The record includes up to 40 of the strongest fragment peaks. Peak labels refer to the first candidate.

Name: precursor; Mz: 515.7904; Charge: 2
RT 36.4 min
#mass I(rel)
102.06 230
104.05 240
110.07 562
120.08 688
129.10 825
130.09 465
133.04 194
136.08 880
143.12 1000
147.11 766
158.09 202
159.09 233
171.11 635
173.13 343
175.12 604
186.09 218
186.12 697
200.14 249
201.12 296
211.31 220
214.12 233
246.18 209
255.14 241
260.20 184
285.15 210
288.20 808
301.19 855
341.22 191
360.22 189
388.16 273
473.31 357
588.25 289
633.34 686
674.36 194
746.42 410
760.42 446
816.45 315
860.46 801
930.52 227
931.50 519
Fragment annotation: 147.11 = y1 +K, 246.18 = y2 +V, 360.22 = y3 +N, 473.31 = y4 +I, 633.34 = y5 +C(+57.02), 746.42 = y6 +L, 860.46 = y7 +N, 931.50 = y8 +A, 171.11 = b2 +VA, 285.15 = b3 +N, 129.10 = y1-H2O, 130.09 = y1-NH3, 143.12 = a2, 388.16 = int NLC(+57.02), 133.04 = Imm-C(cam)
Best match: VANLC(+57.02)INVK (99%)
Monoisotopic mass: 1029.5641 Da; Precursor error: +2.1 ppm; Share of listed intensity explained: 44%; Bonds covered: 8 of 8; Stretches of unproven order: none

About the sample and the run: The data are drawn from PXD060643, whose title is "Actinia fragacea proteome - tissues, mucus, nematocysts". Source species: Actinia fragacea. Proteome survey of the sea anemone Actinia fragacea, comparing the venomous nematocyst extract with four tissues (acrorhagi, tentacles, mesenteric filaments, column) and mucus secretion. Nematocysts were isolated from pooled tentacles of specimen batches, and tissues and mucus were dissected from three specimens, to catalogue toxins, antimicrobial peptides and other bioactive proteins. The sample: material: nematocysts; extract: SDT buffer protein extract, trypsin digest. The digesting enzyme was trypsin. Instrument of acquisition: Q Exactive HF.